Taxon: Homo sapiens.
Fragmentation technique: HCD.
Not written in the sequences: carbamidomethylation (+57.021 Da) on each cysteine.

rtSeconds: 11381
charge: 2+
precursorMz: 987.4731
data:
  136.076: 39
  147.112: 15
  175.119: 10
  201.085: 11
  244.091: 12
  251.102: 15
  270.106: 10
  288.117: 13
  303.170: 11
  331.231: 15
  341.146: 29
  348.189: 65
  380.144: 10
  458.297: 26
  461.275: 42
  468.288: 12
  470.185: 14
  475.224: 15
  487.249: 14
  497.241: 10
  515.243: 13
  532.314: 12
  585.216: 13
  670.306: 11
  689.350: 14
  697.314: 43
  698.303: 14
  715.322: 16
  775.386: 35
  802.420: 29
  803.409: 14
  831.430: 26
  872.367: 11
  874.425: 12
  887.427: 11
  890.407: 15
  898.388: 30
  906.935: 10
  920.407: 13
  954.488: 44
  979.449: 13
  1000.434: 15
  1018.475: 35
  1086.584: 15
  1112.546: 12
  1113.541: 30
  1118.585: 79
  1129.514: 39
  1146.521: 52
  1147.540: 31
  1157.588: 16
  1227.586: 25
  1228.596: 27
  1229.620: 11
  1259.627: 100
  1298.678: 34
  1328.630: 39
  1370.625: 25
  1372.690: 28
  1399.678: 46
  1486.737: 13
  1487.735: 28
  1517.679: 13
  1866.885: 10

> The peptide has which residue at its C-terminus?
Lysine (K).

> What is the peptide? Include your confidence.
EASAENILQQDFCHAIK
Probability correct: 99%

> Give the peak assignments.
y1+	147.112
b2+	201.085
b3-H2O+	270.106
b3+	288.117
y3+	331.231
b4-H2O+	341.146
y4+	468.288
b5-H2O+	470.185
b6-NH3+	585.216
b7-H2O+	697.314
b7-NH3+	698.303
b7+	715.322
y6+	775.386
y15++	887.427
y7+	890.407
y8+	1018.475
y9-NH3+	1129.514
y9+	1146.521
y10+	1259.627
y11+	1372.690
y12+	1486.737

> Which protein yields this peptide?
Polyribonucleotide nucleotidyltransferase 1, mitochondrial (PNPT1, Q8TCS8), residues 230 to 246.

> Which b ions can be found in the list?
b2, b3 and b7.

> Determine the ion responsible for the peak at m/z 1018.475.
The ion at m/z 1018.475 is y8+, corresponding to the last 8 residues (QDFCHAIK), charge 1+.